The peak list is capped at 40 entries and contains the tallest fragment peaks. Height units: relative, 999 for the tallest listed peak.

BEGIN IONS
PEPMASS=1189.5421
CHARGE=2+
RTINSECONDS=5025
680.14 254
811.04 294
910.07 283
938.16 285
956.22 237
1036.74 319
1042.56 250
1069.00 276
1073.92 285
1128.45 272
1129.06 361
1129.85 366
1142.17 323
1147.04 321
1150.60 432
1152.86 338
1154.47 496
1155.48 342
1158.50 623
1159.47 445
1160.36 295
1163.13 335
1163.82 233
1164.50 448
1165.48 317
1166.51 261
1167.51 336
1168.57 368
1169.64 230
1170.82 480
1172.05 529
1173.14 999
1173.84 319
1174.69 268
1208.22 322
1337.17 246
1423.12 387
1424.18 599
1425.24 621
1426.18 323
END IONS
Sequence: ELLANDADISEFDDELYFMK
Posterior probability: 60%
Neutral mass: 2377.070 Da
Fragment annotation: 1042.56 = b10

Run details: Enzymatic digestion was performed using trypsin. Frag. method: CID. Fragment tolerance: 0.5 m/z.